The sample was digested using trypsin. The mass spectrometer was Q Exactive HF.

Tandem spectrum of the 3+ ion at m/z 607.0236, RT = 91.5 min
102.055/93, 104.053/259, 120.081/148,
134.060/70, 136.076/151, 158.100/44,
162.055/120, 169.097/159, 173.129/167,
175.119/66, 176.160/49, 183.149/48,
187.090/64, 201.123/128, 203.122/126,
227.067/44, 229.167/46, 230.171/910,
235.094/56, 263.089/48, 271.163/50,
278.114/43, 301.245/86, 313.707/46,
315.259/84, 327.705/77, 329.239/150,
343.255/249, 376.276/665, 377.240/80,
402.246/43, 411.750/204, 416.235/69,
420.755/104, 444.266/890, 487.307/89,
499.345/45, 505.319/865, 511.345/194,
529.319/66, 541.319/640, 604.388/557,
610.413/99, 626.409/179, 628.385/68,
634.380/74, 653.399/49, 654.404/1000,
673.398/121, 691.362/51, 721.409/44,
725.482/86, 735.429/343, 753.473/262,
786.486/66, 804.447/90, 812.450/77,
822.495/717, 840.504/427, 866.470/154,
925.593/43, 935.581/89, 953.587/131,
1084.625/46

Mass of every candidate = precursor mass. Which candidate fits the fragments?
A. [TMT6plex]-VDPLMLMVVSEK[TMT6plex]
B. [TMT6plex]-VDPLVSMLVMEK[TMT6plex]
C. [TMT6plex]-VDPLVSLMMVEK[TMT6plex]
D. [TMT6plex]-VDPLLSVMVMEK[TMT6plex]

Answer: C
The b and y ions that match come to 6 for A, 10 for B, 13 for C and 10 for D.

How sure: 99%
Peak identities: 102.055 [imm E], 104.053 [imm M], 173.129 [int(SL-CO)], 201.123 [int(SL)], 230.171 [whole tag], 235.094 [int(MM-CO)], 263.089 [int(MM)], 301.245 [a1], 329.239 [b1], 376.276 [y1], 444.266 [b2], 487.307 [y2-H2O], 505.319 [y2], 541.319 [b3], 604.388 [y3], 626.409 [a4], 654.404 [b4], 725.482 [a5], 735.429 [y4], 753.473 [b5], 822.495 [b6-H2O], 840.504 [b6], 866.470 [y5], 925.593 [a7], 935.581 [b7-H2O], 953.587 [b7], 1084.625 [b8]